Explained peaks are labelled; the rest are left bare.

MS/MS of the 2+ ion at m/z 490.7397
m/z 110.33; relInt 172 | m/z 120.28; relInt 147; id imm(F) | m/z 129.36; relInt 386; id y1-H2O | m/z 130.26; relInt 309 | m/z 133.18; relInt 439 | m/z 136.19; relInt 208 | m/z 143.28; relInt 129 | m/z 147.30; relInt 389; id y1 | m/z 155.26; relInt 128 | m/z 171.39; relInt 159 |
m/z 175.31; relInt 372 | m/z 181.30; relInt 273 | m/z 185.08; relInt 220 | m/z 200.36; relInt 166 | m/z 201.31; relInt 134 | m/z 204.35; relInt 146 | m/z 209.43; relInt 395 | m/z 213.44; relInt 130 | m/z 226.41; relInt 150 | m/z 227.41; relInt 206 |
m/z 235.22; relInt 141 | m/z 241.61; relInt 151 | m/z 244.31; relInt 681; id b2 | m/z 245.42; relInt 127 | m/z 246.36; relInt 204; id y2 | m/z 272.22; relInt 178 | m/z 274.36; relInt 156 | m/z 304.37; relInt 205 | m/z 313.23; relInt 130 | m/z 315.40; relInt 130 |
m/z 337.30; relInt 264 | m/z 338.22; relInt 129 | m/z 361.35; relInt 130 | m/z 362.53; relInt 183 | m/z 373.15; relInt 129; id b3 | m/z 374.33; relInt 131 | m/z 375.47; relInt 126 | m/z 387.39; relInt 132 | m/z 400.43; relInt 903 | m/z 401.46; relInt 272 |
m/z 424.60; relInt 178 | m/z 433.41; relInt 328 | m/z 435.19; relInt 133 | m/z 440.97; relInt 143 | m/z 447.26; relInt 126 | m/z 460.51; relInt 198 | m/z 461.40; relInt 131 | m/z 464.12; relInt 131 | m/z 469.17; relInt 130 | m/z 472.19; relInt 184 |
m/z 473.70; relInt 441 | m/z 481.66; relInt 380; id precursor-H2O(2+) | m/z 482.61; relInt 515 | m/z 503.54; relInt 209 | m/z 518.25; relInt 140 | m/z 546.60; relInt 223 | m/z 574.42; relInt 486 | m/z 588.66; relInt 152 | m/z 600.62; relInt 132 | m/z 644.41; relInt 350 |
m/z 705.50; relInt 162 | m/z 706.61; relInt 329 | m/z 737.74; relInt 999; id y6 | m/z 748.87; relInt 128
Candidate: ENETNFVK
Certainty: moderate, 65%
Could also be: M(ox)SSILEER (very weak, 5%)
More than one sequence is compatible with the scan.
Measured neutral mass: 979.465 Da

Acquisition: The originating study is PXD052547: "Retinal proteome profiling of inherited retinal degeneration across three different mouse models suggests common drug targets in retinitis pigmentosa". The biological source of the sample is Mus musculus. The sample: material: retina; genotype: RhoP23H/WT heterozygous; health: retinitis pigmentosa model (autosomal dominant). Digestion was done with trypsin. Setup: Orbitrap Fusion Lumos, HCD. Low-resolution MS/MS; allow 0.5 m/z on fragment masses.